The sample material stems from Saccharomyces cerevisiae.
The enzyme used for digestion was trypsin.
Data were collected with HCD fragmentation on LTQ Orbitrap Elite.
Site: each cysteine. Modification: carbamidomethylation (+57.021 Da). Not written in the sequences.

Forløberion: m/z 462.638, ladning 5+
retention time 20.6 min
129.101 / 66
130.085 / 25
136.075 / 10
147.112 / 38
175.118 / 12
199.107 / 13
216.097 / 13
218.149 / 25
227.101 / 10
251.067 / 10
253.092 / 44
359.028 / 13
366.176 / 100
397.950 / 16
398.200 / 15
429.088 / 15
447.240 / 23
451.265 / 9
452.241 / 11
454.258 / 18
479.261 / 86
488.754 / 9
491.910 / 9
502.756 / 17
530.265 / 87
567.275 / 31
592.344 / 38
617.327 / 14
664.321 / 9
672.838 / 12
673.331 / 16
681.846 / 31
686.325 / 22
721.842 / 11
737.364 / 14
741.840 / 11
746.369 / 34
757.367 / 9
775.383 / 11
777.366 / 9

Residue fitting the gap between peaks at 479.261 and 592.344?
Gap of 113.083 observed, consistent with residue mass 113.084 for leucine or isoleucine (L/I).

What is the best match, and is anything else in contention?
DHLIIEPEEEKSKREEEAK (confidence 0.99)

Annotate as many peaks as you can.
366.176: b3
530.265: y13(3+)
479.261: b4
129.101: y1-H2O
253.092: b2
147.112: y1
592.344: b5
746.369: y12(2+)
681.846: y11(2+)
130.085: y1-NH3
218.149: y2
673.331: y11-NH3(2+)
737.364: y12-H2O(2+)
617.327: y10(2+)
199.107: internal-EP-CO
672.838: y11-H2O(2+)
227.101: internal-EP
451.265: a4
488.754: y8(2+)

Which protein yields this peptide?
Actin-like protein ARP9 (ARP9, Q05123), residues 356 to 374.

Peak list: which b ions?
b2, b3, b4 and b5.

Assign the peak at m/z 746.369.
That peak, m/z 746.369, is y12(2+): the last 12 residues (EEEKSKREEEAK), charge 2+.